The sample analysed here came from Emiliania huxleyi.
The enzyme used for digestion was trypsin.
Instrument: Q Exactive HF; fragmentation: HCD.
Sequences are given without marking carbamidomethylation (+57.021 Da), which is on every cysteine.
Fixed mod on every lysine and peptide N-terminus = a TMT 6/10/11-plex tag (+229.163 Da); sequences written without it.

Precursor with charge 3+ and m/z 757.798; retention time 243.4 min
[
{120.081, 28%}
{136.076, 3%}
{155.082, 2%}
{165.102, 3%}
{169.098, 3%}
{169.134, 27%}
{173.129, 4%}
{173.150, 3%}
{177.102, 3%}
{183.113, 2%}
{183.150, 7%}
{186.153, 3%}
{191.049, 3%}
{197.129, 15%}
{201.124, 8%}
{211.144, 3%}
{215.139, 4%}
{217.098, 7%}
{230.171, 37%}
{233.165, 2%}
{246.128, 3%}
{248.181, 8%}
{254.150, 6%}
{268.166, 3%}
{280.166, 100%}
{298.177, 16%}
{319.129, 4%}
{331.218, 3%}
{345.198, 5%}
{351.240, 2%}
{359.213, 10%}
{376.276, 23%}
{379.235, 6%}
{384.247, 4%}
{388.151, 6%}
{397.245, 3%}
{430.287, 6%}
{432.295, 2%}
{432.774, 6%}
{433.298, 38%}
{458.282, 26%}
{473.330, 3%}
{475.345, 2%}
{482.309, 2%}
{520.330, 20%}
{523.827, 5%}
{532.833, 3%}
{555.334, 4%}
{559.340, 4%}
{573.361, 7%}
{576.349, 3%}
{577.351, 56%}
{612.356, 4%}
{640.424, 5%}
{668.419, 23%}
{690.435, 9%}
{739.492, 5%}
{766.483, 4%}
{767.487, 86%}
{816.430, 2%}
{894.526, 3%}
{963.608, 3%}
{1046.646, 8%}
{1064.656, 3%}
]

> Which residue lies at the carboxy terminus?
It is lysine (K).

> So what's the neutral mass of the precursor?
Take the m/z, subtract 1.00728, multiply what remains by 3, and you get 2270.372 Da.

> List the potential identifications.
EVPLVPVTVLTGFLGSGK
P(correct): 0.99

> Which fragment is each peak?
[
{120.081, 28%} [Imm-F]
{136.076, 3%} [?]
{155.082, 2%} [?]
{165.102, 3%} [?]
{169.098, 3%} [?]
{169.134, 27%} [internal VP-CO]
{173.129, 4%} [internal VT-CO]
{173.150, 3%} [?]
{177.102, 3%} [?]
{183.113, 2%} [internal VT-H2O]
{183.150, 7%} [internal PL-CO]
{186.153, 3%} [?]
{191.049, 3%} [?]
{197.129, 15%} [internal VP]
{201.124, 8%} [internal VT]
{211.144, 3%} [internal PL]
{215.139, 4%} [internal LT]
{217.098, 7%} [?]
{230.171, 37%} [tag ion]
{233.165, 2%} [?]
{246.128, 3%} [?]
{248.181, 8%} [?]
{254.150, 6%} [?]
{268.166, 3%} [?]
{280.166, 100%} [internal PVT-H2O]
{298.177, 16%} [internal PVT]
{319.129, 4%} [?]
{331.218, 3%} [a1]
{345.198, 5%} [?]
{351.240, 2%} [?]
{359.213, 10%} [b1]
{376.276, 23%} [y1]
{379.235, 6%} [?]
{384.247, 4%} [?]
{388.151, 6%} [?]
{397.245, 3%} [internal VPVT]
{430.287, 6%} [a2]
{432.295, 2%} [?]
{432.774, 6%} [?]
{433.298, 38%} [y2]
{458.282, 26%} [b2]
{473.330, 3%} [?]
{475.345, 2%} [?]
{482.309, 2%} [?]
{520.330, 20%} [y3]
{523.827, 5%} [?]
{532.833, 3%} [?]
{555.334, 4%} [b3]
{559.340, 4%} [y4-H2O]
{573.361, 7%} [?]
{576.349, 3%} [?]
{577.351, 56%} [y4]
{612.356, 4%} [?]
{640.424, 5%} [a4]
{668.419, 23%} [b4]
{690.435, 9%} [y5]
{739.492, 5%} [a5]
{766.483, 4%} [?]
{767.487, 86%} [b5]
{816.430, 2%} [?]
{894.526, 3%} [y7]
{963.608, 3%} [b7]
{1046.646, 8%} [b8-H2O]
{1064.656, 3%} [b8]
]

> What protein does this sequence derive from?
CobW C-terminal domain-containing protein (EMIHUDRAFT_465373, R1BIX8), residues 8 to 25.

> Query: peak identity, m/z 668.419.
m/z 668.419 represents b4, namely the first 4 residues (EVPL), charge 1+.

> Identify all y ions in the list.
y1, y2, y3, y4, y5 and y7.

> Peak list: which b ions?
b1, b2, b3, b4, b5, b7 and b8.